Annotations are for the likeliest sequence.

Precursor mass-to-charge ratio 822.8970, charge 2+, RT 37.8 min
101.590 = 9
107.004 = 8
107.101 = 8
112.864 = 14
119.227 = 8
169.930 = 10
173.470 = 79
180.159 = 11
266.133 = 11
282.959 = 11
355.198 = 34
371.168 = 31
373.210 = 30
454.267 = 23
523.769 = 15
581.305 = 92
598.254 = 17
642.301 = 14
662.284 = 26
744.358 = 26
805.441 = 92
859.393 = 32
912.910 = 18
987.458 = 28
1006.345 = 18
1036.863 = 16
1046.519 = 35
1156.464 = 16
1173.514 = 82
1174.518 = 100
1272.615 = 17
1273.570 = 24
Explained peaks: 371.168 = y4; 581.305 = y6; 744.358 = y7; 859.393 = y8; 987.458 = y9; 1173.514 = y11; 373.210 = b4; 355.198 = b4-H2O; 454.267 = b5-H2O; 1174.518 = y11 isotope
Top candidate: TGLTVGEQDYPISAGH, 90%
Mods: none
Elemental formula: C71H109N19O26
Calculated mass: 1643.7791 Da
Precursor mass error: +0.2 ppm
Explained intensity: 50%
Protein match: Pyruvate kinase (pyk1, B6K173)
Taxon: Schizosaccharomyces japonicus
Cleavage: one end was not made by the enzyme

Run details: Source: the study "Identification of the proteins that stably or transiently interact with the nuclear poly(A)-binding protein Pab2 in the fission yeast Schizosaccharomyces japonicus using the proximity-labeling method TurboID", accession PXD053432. Source organism: Schizosaccharomyces japonicus. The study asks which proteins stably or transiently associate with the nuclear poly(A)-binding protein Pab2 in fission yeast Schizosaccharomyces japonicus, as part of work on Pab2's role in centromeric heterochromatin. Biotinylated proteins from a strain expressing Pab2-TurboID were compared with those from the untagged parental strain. The sample: material: vegetative cells; genotype: parental strain (untagged); treatment: no bait (parental control); extract: streptavidin enrichment of biotinylated proteins. The digest was prepared with trypsin. Instrument used: Orbitrap Fusion. Fragmentation used: HCD.